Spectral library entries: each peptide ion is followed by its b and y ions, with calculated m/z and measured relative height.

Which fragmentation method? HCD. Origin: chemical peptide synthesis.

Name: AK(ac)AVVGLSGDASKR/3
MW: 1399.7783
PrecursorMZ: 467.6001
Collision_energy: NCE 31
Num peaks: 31
157.097 3 b3(2+)
175.119 13 y1
231.145 5 y4(2+)
242.150 60 b2
256.166 7 b5(2+)
288.659 4 y5(2+)
303.214 3 y2
313.187 34 b3
317.169 12 y6(2+)
341.218 15 b7(2+)
360.685 35 y7(2+)
384.734 1 b8(2+)
390.246 10 y3
412.255 12 b4
417.227 12 y8(2+)
445.738 39 y9(2+)
461.283 33 y4
495.272 53 y10(2+)
511.324 4 b5
544.807 15 y11(2+)
568.345 20 b6
576.310 14 y5
580.325 33 y12(2+)
633.331 52 y6
665.378 3 y13(2+)
681.429 3 b7
720.363 100 y7
833.448 14 y8
890.469 62 y9
989.537 25 y10
1088.606 1 y11

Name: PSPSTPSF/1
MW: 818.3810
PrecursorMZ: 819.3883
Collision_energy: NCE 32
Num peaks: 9
185.092 47 b2
253.118 14 y2
282.145 6 b3
350.171 100 y3
369.177 13 b4
451.219 25 y4
470.225 33 b5
635.304 55 y6
722.336 6 y7

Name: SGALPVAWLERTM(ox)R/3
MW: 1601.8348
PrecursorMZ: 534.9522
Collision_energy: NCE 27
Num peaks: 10
145.061 6 b2
216.098 25 b3
329.182 5 b4
426.235 2 b5
539.777 3 y8(2+)
589.311 4 y9(2+)
637.837 100 y10(2+)
694.379 9 y11(2+)
729.898 6 y12(2+)
758.409 3 y13(2+)

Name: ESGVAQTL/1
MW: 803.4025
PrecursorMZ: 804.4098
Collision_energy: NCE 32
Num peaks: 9
132.102 52 y1
217.082 30 b2
233.150 70 y2
274.103 100 b3
361.208 39 y3
373.172 91 b4
444.209 70 b5
572.267 46 b6
673.315 18 b7

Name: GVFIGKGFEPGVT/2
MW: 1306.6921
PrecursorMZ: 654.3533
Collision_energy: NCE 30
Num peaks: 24
120.066 38 y1
157.097 16 b2
219.134 16 y2
276.155 3 y3
304.166 74 b3
373.208 100 y4
417.250 11 b4
474.271 5 b5
502.251 5 y5
502.774 9 y10(2+)
516.779 6 b10(2+)
545.290 10 b11(2+)
594.824 7 b12(2+)
602.366 4 b6
659.388 7 b7
806.456 10 b8
834.436 5 y8
891.457 36 y9
935.499 56 b9
1004.541 19 y10
1032.551 8 b10
1089.573 64 b11
1151.609 9 y11
1188.641 6 b12

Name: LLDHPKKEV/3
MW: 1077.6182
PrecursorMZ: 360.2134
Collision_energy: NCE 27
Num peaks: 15
118.086 3 y1
227.175 3 b2
240.134 2 b4(2+)
247.129 2 y2
300.689 8 y5(2+)
369.219 44 y6(2+)
375.224 9 y3
426.732 42 y7(2+)
479.261 2 b4
481.277 1 b8(2+)
483.274 100 y8(2+)
503.319 4 y4
600.372 45 y5
737.430 3 y6
852.457 2 y7

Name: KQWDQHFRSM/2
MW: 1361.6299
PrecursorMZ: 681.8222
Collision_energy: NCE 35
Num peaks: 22
150.058 2 y1
237.090 6 y2
257.161 16 b2
339.163 5 y5(2+)
393.191 28 y3
403.192 2 y6(2+)
443.240 7 b3
460.706 5 y7(2+)
540.260 46 y4
553.745 8 y8(2+)
558.267 11 b4
563.781 5 b8(2+)
607.297 1 b9(2+)
617.775 5 y9(2+)
677.319 39 y5
686.326 3 b5
805.377 82 y6
823.385 6 b6
920.404 47 y7
970.453 1 b7
1106.484 100 y8
1234.542 29 y9

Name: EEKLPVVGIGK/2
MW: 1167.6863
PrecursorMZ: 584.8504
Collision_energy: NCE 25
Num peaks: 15
147.113 4 y1
204.134 13 y2
259.092 4 b2
374.240 13 y4
387.187 8 b3
455.808 19 y9(2+)
473.308 8 y5
500.271 23 b4
520.329 11 y10(2+)
572.377 2 y6
669.429 100 y7
782.513 25 y8
795.461 2 b7
910.608 8 y9
965.567 4 b9

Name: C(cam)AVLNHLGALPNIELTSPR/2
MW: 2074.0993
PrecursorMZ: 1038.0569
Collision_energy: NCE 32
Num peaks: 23
175.119 9 y1
232.075 23 b2
272.172 12 y2
331.143 58 b3
359.204 9 y3
444.228 9 b4
558.270 7 b5
573.336 14 y5
695.329 33 b6
702.378 12 y6
759.425 12 y14(2+)
808.413 29 b7
902.475 6 b17(2+)
936.472 23 b9
1026.558 91 y9
1049.556 17 b10
1139.642 23 y10
1210.679 19 y11
1267.700 100 y12
1380.785 49 y13
1502.778 7 b14
1517.844 19 y14
1631.886 10 y15

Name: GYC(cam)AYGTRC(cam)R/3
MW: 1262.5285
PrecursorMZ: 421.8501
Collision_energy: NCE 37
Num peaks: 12
175.119 26 y1
221.092 12 b2
246.129 3 y3(2+)
296.653 3 y4(2+)
325.164 20 y5(2+)
335.150 13 y2
381.123 3 b3
406.695 33 y6(2+)
442.214 61 y7(2+)
522.229 100 y8(2+)
649.320 5 y5
812.383 3 y6

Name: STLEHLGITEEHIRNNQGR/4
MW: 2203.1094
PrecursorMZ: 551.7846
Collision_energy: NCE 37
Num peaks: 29
175.119 10 y1
189.087 12 b2
232.140 2 y2
332.181 3 y8(3+)
360.199 2 y3
372.697 4 y6(2+)
375.195 2 y9(3+)
429.239 10 y7(2+)
451.892 3 y11(3+)
474.242 3 y4
497.768 26 y8(2+)
562.289 25 y9(2+)
568.273 4 b5
588.285 5 y5
591.975 18 y15(3+)
626.811 23 y10(2+)
634.989 2 y16(3+)
672.684 2 y17(3+)
677.335 52 y11(2+)
681.357 3 b6
706.366 3 y18(3+)
733.877 12 y12(2+)
738.378 9 b7
762.387 100 y13(2+)
818.929 59 y14(2+)
851.462 2 b8
887.459 11 y15(2+)
951.980 3 y16(2+)
952.510 3 b9

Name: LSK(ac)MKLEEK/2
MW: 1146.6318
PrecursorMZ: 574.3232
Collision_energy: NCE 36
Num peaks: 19
147.113 59 y1
201.123 18 b2
276.155 54 y2
371.229 39 b3
372.228 2 b6(2+)
405.198 19 y3
474.265 51 y7(2+)
501.270 2 b8(2+)
502.269 22 b4
517.781 100 y8(2+)
518.282 75 y4
630.364 24 b5
646.377 56 y5
743.448 15 b6
777.417 87 y6
872.491 17 b7
947.523 46 y7
1001.534 6 b8
1034.555 54 y8